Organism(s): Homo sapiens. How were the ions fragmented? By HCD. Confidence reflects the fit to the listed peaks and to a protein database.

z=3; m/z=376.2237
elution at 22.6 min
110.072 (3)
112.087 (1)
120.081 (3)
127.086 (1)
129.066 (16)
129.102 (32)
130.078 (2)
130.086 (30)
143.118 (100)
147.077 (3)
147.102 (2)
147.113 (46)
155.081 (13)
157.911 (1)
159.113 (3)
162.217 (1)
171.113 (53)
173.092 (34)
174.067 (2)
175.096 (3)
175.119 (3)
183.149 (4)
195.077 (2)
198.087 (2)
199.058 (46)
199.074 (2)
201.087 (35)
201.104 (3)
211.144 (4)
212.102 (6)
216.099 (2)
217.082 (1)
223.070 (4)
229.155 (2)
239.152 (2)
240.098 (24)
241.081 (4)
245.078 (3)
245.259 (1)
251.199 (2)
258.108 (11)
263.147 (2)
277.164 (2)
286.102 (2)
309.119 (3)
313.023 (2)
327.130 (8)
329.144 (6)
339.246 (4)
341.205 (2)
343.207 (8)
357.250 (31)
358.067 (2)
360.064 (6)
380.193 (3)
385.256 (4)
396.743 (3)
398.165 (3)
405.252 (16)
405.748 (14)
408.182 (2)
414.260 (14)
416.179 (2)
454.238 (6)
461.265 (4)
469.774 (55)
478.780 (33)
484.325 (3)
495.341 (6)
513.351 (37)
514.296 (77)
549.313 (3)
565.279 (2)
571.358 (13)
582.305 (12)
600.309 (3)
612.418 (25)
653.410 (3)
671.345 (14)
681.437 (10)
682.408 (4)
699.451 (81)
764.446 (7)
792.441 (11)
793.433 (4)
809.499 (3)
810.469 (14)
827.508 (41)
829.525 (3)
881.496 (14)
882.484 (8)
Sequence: VAEQSVRPLK
Probability: 99%
Also possible: n/a
PTMs: none; Molecular formula: C49H87N15O15; Intensity explained: 73%; Backbone bonds with an ion: 8 of 9; Source protein: Volume-regulated anion channel subunit LRRC8B (LRRC8B, Q6P9F7); Protein's organism: Homo sapiens; Observed mass: 1125.649 Da
Annotated peaks: 143.118 = a2, 699.451 = y6, 514.296 = y9^2+, 469.774 = y8-H2O^2+, 171.113 = b2, 147.113 = y1, 827.508 = y7, 513.351 = y4, 201.087 = internal AE, 173.092 = internal AE-CO, 478.780 = y8^2+, 129.102 = y1-H2O, 357.250 = y3, 130.086 = y1-NH3, 612.418 = y5, 240.098 = internal EQ-H2O, 405.252 = y7-H2O^2+, 414.260 = y7^2+, 405.748 = y7-NH3^2+, 258.108 = internal EQ, 681.437 = y6-H2O, 343.207 = internal SVR, 495.341 = y4-H2O, 329.144 = internal AEQ, 183.149 = internal PL-CO, 211.144 = internal PL, 809.499 = y7-H2O, 416.179 = internal AEQS, 216.099 = internal QS, 198.087 = internal QS-H2O, 112.087 = Imm-R-NH3